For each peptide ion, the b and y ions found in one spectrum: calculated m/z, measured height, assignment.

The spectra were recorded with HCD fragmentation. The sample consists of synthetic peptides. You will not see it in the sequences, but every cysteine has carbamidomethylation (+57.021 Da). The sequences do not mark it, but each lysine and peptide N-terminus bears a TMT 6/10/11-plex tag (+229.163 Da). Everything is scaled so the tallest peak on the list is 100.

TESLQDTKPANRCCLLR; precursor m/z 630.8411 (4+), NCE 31
175.12 29 y1
539.97 100 y11^3
681.39 14 b8^2
782.75 29 b16^3
903.46 43 b6

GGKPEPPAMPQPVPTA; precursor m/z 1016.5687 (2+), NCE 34
191.10 12 y2
288.16 100 y3
387.22 2 y4
484.28 13 y5
596.86 44 b8^2
662.38 75 b9^2
701.47 34 b3
709.39 6 y7
710.90 6 b10^2
774.93 75 b11^2
798.52 1 b4
823.46 3 b12^2
840.43 1 y8
872.99 9 b13^2
927.57 47 b5
1024.62 4 b6
1105.57 2 y11
1192.71 16 b8
1323.75 33 b9
1548.86 6 b11

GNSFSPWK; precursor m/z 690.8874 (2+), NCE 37
287.19 21 b1
376.28 73 y1
401.23 27 b2
488.27 40 b3
562.36 14 y2
635.34 44 b4
659.41 100 y3
722.37 67 b5
746.44 36 y4
819.42 2 b6
893.51 9 y5
980.54 8 y6
1005.50 8 b7
1094.58 3 y7